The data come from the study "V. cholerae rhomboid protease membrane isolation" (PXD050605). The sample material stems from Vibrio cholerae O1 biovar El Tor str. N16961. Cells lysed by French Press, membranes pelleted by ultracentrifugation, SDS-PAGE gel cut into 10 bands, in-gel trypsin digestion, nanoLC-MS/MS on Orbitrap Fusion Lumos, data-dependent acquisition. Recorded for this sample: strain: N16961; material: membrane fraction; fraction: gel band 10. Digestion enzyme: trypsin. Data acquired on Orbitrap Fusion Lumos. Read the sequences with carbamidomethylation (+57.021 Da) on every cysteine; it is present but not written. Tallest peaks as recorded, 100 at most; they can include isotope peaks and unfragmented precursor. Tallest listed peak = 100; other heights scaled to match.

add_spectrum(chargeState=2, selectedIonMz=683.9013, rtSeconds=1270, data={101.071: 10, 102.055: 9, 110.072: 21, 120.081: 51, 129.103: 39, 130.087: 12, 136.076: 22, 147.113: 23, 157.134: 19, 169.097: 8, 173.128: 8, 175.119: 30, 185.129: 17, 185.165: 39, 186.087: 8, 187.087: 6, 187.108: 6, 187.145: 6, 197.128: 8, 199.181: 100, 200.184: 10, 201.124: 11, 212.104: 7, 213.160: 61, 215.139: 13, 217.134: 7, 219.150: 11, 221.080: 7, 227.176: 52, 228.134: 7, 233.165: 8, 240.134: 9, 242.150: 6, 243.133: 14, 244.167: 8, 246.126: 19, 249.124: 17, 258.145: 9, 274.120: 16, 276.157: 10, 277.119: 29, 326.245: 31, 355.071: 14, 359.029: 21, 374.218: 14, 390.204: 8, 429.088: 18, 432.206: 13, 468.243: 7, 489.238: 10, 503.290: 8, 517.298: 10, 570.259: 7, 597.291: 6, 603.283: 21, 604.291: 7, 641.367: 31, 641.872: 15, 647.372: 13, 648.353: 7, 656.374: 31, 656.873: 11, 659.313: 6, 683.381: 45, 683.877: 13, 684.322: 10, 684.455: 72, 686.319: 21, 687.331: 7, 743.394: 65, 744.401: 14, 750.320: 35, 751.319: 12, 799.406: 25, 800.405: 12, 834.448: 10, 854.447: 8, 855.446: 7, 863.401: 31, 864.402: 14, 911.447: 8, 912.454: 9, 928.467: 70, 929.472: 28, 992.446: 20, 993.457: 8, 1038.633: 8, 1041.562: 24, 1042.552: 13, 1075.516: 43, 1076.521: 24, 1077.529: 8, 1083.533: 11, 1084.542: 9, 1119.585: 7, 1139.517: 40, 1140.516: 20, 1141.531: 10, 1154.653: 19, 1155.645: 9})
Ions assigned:
101.07  Q immonium
102.06  E immonium
129.10  y1-H2O
130.09  y1-NH3
147.11  y1
185.17  a2
213.16  b2
258.15  y2-H2O
276.16  y2
326.25  b3
468.24  internal QPEL
517.30  y4
597.29  internal PELQE
743.39  y6
744.40  y6 iso1
911.45  y8-NH3
912.45  y8-NH3 iso1
928.47  y8
929.47  y8 iso1
1041.56  y9
1154.65  y10
Top candidate: VLLIGQPELQEK
Estimated confidence: very high
Other contenders: none in contention
Molecular formula: C62H107N15O19
Theoretical neutral mass: 1365.7868 Da
Bonds covered: 7 of 11
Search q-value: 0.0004
Species: Vibrio cholerae
Precursor neutral mass: 1365.788 Da